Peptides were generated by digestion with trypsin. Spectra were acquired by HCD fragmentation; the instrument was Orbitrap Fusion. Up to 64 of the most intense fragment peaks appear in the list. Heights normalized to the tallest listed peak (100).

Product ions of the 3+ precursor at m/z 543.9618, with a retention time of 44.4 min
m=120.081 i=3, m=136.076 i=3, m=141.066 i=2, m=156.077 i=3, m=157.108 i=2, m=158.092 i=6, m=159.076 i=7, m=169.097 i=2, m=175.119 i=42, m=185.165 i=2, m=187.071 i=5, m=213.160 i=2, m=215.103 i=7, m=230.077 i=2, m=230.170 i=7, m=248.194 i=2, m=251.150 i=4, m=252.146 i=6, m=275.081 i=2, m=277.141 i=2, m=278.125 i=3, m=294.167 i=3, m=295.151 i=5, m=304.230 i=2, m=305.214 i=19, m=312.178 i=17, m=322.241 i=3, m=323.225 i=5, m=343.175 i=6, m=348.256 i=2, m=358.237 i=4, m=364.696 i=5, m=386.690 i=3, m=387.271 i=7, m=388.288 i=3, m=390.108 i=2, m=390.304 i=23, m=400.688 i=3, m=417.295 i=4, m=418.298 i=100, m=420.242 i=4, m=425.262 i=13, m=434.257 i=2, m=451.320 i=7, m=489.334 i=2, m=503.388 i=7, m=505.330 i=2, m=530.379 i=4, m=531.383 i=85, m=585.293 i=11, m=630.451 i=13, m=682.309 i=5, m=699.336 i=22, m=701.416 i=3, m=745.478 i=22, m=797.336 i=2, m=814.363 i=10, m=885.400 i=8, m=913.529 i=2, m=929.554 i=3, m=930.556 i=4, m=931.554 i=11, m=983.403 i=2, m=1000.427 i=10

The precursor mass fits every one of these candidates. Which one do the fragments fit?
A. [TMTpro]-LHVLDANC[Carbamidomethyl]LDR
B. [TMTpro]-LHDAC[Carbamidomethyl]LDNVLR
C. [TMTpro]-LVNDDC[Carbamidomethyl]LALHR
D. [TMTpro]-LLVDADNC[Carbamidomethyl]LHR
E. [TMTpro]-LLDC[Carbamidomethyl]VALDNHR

[TMTpro]-LLVDADNC[Carbamidomethyl]LHR, option D.

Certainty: near certain, 99%
Fragment annotation: y1 +R = 175.119; y2 +H = 312.178; y3 +L = 425.262; y4 +C[Carbamidomethyl] = 585.293; y5 +N = 699.336; y6 +D = 814.363; y7 +A = 885.400; y8 +D = 1000.427; b1 +[TMTpro]-L = 418.298; b2 +L = 531.383; b3 +V = 630.451; b4 +D = 745.478; y1-H2O = 157.108; y1-NH3 = 158.092; y2-H2O = 294.167; y2-NH3 = 295.151; y5-NH3 = 682.309; y6-NH3 = 797.336; y8-NH3 = 983.403; b6-H2O = 913.529; a1 = 390.304; a2 = 503.388; int(DA-CO) = 159.076; int(LV-CO) = 185.165; int(DA) = 187.071; int(LV) = 213.160; int(VD) = 215.103; int(DN) = 230.077; int(LH) = 251.150; int(NC[Carbamidomethyl]) = 275.081; int(DNC[Carbamidomethyl]) = 390.108; cleaved tag = 305.214